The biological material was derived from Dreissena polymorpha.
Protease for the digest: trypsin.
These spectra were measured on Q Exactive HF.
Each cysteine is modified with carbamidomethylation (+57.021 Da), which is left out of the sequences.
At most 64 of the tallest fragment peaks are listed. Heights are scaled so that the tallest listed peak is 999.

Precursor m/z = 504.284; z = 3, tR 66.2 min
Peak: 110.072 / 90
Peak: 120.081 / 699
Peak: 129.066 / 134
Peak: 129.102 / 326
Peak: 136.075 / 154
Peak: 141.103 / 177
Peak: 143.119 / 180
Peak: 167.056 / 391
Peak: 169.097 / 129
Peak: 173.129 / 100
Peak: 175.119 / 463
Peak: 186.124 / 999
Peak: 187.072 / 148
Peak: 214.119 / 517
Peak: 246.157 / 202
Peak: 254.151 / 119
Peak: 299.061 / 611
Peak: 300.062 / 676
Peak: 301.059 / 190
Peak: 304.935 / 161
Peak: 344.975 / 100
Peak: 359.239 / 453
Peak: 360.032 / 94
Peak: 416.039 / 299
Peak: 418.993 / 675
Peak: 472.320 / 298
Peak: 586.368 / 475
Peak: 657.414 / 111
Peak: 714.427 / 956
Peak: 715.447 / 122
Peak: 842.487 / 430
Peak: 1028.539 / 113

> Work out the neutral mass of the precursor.
1509.830 Da = 3 × (m/z − 1.00728).

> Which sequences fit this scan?
NVVGLGEGAGANILAR (secure, 99%)

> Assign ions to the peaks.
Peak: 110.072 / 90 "none"
Peak: 120.081 / 699 "none"
Peak: 129.066 / 134 "int. GA"
Peak: 129.102 / 326 "none"
Peak: 136.075 / 154 "none"
Peak: 141.103 / 177 "none"
Peak: 143.119 / 180 "none"
Peak: 167.056 / 391 "none"
Peak: 169.097 / 129 "none"
Peak: 173.129 / 100 "none"
Peak: 175.119 / 463 "y1"
Peak: 186.124 / 999 "a2"
Peak: 187.072 / 148 "int. GE"
Peak: 214.119 / 517 "b2"
Peak: 246.157 / 202 "y2"
Peak: 254.151 / 119 "none"
Peak: 299.061 / 611 "none"
Peak: 300.062 / 676 "none"
Peak: 301.059 / 190 "none"
Peak: 304.935 / 161 "none"
Peak: 344.975 / 100 "none"
Peak: 359.239 / 453 "y3"
Peak: 360.032 / 94 "none"
Peak: 416.039 / 299 "none"
Peak: 418.993 / 675 "none"
Peak: 472.320 / 298 "y4"
Peak: 586.368 / 475 "y5"
Peak: 657.414 / 111 "none"
Peak: 714.427 / 956 "y7"
Peak: 715.447 / 122 "none"
Peak: 842.487 / 430 "y9"
Peak: 1028.539 / 113 "none"

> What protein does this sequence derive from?
Uncharacterized protein (DPMN_166869, A0A9D4IUJ2), residues 24 to 39; it is shared, with other genes numbering 1.

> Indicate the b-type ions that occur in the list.
b2.

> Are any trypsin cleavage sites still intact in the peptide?
Missed cleavages: none.

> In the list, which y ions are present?
y1, y2, y3, y4, y5, y7 and y9.